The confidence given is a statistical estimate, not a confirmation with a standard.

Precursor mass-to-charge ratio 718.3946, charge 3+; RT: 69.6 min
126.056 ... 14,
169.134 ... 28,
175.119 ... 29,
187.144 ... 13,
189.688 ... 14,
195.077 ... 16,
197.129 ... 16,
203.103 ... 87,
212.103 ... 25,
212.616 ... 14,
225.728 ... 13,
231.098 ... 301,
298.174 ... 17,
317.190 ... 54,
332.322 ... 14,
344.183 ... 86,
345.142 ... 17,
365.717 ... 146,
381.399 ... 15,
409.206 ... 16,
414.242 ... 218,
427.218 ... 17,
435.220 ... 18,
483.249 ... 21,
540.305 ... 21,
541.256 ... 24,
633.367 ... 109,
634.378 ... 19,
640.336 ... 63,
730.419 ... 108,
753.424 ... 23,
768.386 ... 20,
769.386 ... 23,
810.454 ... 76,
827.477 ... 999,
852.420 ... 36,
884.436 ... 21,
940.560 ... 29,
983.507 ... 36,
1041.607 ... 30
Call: TELPVTENVQTIPPPYVVR picked at isotope +1 (very likely, 90%)
PTMs: none
Molecular formula: C98H158N24O30
Bond coverage: 11 of 18
Protein: BRISC and BRCA1-A complex member 1 (BABAM1, Q9NWV8)
Position in protein: 194-212
Organism: Homo sapiens
Measured neutral mass: 2152.162 Da (M+1 peak)
Residues whose order the peaks leave open: T1-E2, P4-V5, T6-N8, P15-V18
Peak labels: 175.119 -> y1, 633.367 -> y5, 317.190 -> y5^2+, 730.419 -> y6, 365.717 -> y6^2+, 827.477 -> y7, 414.242 -> y7^2+, 940.560 -> y8, 1041.607 -> y9, 231.098 -> b2, 344.183 -> b3, 540.305 -> b5, 884.436 -> b8, 983.507 -> b9, 810.454 -> y7-17, 203.103 -> a2, 169.134 -> internal-PV-28, 197.129 -> internal-PV, 298.174 -> internal-PVT, 345.142 -> internal-TEN, 427.218 -> internal-PVTE

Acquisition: Species of origin: Homo sapiens. Proteins were proteolysed with trypsin. Fragmented using HCD.